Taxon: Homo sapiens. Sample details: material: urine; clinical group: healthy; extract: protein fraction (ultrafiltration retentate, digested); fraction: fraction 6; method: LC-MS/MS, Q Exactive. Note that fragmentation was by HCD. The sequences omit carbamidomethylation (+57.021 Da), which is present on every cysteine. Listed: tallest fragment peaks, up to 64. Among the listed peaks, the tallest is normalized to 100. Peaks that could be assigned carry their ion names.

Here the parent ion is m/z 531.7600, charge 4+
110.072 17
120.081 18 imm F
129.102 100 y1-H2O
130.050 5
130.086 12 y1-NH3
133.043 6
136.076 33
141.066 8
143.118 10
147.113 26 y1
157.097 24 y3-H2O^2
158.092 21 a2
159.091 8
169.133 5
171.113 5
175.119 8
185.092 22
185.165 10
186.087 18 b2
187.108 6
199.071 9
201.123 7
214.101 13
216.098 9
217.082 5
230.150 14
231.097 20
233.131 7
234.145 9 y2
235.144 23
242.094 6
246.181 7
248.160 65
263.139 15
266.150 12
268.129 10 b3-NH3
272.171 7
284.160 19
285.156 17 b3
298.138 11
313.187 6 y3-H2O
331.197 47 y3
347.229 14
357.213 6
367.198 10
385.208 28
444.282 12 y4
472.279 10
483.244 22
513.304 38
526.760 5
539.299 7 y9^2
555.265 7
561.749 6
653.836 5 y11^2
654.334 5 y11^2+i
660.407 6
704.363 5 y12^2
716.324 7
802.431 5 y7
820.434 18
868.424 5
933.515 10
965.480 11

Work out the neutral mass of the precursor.
The m/z less the proton mass (1.00728), all multiplied by 4, is 2123.011 Da.

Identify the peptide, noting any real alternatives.
NAVSSEETNDFKQETLPSK (confidence 99%)